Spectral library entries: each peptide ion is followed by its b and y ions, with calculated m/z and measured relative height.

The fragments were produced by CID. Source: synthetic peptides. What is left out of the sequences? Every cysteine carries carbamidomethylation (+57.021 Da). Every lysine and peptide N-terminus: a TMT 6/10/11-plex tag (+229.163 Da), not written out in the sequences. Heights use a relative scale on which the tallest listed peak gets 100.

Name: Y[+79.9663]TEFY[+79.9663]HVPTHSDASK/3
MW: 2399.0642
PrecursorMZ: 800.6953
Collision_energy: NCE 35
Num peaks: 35
376.2757 11 y1
437.2350 24 y6++
463.3078 15 y2
473.1999 5 b1
487.7589 4 y7++
534.3448 49 y3
536.2852 100 y8++
574.2476 4 b2
585.8195 22 y9++
615.7272 63 b6++
649.3718 30 y4
654.3489 6 y10++
665.2614 52 b7++
703.2902 12 b3
713.7878 4 b8++
736.4039 58 y5
764.3116 6 b9++
775.8637 9 y11++
832.8411 6 b10++
849.3979 12 y12++
850.3586 14 b4
873.4628 14 y6
876.3571 4 b11++
913.9193 2 y13++
933.8705 46 b12++
964.4431 8 y14++
969.3891 7 b13++
974.5104 7 y7
1012.9052 2 b14++
1071.5632 96 y8
1093.3882 21 b5
1170.6316 4 y9
1230.4471 14 b6
1329.5155 51 b7
1426.5684 1 b8

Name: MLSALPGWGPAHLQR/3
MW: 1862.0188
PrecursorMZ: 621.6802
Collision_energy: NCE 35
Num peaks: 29
277.1639 3 y4++
303.1775 4 y2
312.6824 8 y5++
361.2107 13 b1
389.7196 15 y7++
416.2616 8 y3
474.2948 7 b2
482.7592 16 y8++
511.2700 5 y9++
553.3205 11 y4
559.7963 72 y10++
561.3268 8 b3
624.3576 1 y5
632.3639 31 b4
651.8569 2 y12++
695.3729 2 y13++
721.4104 38 y6
724.3895 10 b12++
745.4479 100 b5
751.9150 2 y14++
778.4318 45 y7
780.9315 8 b13++
844.9608 12 b14++
899.5222 17 b7
964.5112 6 y8
1021.5327 8 y9
1085.6016 5 b8
1118.5853 11 y10
1142.6229 4 b9

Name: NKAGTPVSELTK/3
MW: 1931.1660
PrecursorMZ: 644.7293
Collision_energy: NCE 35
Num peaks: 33
344.2131 4 b1
351.2392 8 b2++
376.2757 27 y1
386.7577 11 b3++
415.2684 17 b4++
465.7923 100 b5++
477.3234 69 y2
501.8053 15 y7++
514.3187 7 b6++
552.3291 1 y8++
563.8528 67 b7++
590.4075 45 y3
607.3689 42 b8++
616.3584 3 y10++
671.8902 59 b9++
701.4710 7 b2
719.4501 29 y4
728.4322 61 b10++
772.5081 4 b3
778.9561 1 b11++
794.9874 5 y11++
806.4821 74 y5
829.5296 6 b4
905.5505 9 y6
930.5773 27 b5
1002.6033 40 y7
1103.6510 2 y8
1126.6985 3 b7
1160.6724 4 y9
1213.7305 1 b8
1231.7096 3 y10
1342.7731 1 b9
1455.8572 1 b10

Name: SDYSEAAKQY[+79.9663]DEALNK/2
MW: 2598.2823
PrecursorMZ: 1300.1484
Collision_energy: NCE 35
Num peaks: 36
376.2757 8 y1
432.2292 30 b2
490.3187 15 y2
595.2925 6 b3
603.4027 11 y3
674.4398 26 y4
682.3245 7 b4
803.4824 100 y5
811.3671 37 b5
823.9314 3 y9++
841.3974 3 b10++
859.4500 8 y10++
882.4042 27 b6
894.9685 6 y11++
898.9108 3 b11++
918.5094 15 y6
953.4413 20 b7
959.4898 5 y12++
963.4321 18 b12++
998.9507 4 b13++
1003.0058 5 y13++
1055.4928 8 b14++
1084.5375 93 y14++
1112.5142 11 b15++
1142.0509 19 y15++
1161.5391 16 y7
1310.6992 16 b8
1438.7578 23 b9
1646.8555 17 y9
1681.7875 11 b10
1717.8926 29 y10
1788.9297 17 y11
1796.8145 69 b11
1917.9723 3 y12
1925.8571 15 b12
1996.8942 5 b13

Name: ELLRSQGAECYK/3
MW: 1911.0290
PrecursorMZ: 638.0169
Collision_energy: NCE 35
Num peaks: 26
350.1885 7 y3++
359.2128 25 b1
371.2447 25 b4++
376.2757 57 y1
414.7098 7 y4++
472.2969 25 b2
478.7899 11 b6++
507.3007 14 b7++
539.3391 64 y2
542.8193 25 b8++
585.3809 36 b3
586.2844 14 y8++
607.3406 75 b9++
664.3350 11 y9++
687.3559 18 b10++
699.3697 100 y3
720.8770 11 y10++
741.4821 4 b4
768.8875 25 b11++
777.4190 96 y11++
828.4123 36 y4
899.4494 11 y5
956.4709 25 y6
1084.5294 7 y7
1171.5615 11 y8
1213.6738 7 b9

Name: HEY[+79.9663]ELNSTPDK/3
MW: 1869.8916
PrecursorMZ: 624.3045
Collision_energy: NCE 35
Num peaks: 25
248.6395 2 b2++
294.6814 15 y3++
345.2052 6 y4++
367.2291 2 b1
370.1543 4 b3++
376.2757 9 y1
434.6756 17 b4++
491.3027 24 y2
496.2717 2 b2
502.2847 1 y7++
548.2391 49 b6++
566.8060 2 y8++
588.3555 100 y3
591.7551 17 b7++
642.2790 9 b8++
689.4031 5 y4
690.8054 3 b9++
739.3014 3 b3
748.3188 2 b10++
776.4351 4 y5
868.3440 7 b4
890.4781 2 y6
981.4280 8 b5
1095.4709 4 b6
1283.5507 3 b8